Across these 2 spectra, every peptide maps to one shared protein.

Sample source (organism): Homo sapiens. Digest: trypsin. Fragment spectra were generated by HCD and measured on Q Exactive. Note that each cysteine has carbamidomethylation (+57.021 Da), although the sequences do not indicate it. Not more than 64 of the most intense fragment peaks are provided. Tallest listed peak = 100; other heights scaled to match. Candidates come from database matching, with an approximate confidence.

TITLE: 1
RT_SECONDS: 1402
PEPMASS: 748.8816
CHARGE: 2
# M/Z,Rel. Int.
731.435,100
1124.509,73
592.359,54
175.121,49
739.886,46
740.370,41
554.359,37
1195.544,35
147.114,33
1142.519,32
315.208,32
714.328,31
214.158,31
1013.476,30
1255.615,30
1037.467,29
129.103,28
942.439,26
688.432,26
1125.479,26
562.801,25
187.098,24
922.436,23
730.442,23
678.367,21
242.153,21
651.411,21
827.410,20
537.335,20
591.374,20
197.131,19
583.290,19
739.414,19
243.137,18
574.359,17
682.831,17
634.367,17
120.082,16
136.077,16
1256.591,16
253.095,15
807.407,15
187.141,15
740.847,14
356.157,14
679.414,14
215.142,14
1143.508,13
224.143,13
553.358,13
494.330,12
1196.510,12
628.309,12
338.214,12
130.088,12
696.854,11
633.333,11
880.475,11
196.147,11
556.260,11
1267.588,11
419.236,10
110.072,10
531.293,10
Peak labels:
175.121 → y1 +R
556.260 → y4 +HED
714.328 → y6 +SA
827.410 → y7 +I
942.439 → y8 +D
1013.476 → y9 +A
1142.519 → y10 +E
1255.615 → y11 +L
628.309 → y11²⁺
242.153 → b2 +QL
1124.509 → y10-H2O
224.143 → b2-H2O
338.214 → b3-NH3
214.158 → a2
740.370 → parent-NH3²⁺
110.072 → H immonium
Assignment: QLLEADISAHEDR
Confidence: almost certain

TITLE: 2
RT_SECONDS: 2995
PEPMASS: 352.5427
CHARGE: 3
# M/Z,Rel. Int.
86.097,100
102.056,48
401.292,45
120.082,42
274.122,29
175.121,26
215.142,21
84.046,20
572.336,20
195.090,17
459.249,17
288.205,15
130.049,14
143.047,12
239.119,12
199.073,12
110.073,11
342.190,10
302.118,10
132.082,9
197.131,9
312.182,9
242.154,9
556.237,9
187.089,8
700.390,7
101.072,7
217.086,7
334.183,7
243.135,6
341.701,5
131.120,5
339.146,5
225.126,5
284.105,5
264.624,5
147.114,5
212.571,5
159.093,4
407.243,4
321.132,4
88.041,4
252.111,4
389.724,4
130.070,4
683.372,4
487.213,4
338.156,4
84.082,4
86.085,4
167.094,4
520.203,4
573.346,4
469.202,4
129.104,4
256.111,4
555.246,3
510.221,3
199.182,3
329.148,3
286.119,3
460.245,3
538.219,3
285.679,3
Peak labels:
175.121 → y1 +R
312.182 → y2 +H
459.249 → y3 +F
572.336 → y4 +L
700.390 → y5 +Q
407.243 → y6²⁺ +L
243.135 → b2 +LE
683.372 → y5-NH3
342.190 → y5-NH3²⁺
225.126 → b2-H2O
215.142 → a2
84.046 → E-H2O immonium
86.097 → L/I immonium
101.072 → Q immonium
102.056 → E immonium
110.073 → H immonium
120.082 → F immonium
Assignment: LELQLFHR
Confidence: almost certain

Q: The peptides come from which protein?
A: Spectrin alpha chain, non-erythrocytic 1 (SPTAN1, Q13813).